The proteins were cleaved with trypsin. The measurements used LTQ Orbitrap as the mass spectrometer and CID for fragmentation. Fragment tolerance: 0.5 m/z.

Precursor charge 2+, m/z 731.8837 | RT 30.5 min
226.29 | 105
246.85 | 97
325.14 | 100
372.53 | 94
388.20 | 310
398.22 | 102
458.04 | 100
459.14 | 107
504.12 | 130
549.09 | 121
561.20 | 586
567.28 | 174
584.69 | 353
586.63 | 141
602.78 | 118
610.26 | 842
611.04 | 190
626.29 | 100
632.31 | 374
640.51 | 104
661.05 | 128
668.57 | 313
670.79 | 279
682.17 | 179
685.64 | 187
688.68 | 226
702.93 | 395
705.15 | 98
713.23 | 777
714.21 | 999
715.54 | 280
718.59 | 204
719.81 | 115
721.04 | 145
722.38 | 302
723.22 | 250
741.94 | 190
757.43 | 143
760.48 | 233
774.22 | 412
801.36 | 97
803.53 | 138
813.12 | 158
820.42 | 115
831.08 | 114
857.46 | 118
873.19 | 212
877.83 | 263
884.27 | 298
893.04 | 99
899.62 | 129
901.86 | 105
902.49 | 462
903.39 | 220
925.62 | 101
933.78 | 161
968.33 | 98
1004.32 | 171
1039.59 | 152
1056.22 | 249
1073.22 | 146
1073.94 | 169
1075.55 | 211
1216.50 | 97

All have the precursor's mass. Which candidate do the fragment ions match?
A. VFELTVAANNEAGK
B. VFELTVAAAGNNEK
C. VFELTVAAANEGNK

Result: B, VFELTVAAAGNNEK. b and y ions matched: 9 for A, 13 for B and 11 for C.

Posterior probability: 99%
Interpreted peaks: 504.12: y4, 561.20: y5, 632.31: y6, 722.38: precursor-18(2+), 760.48: b7, 774.22: y8, 873.19: y9, 902.49: b9, 903.39: b9 iso1, 1216.50: y12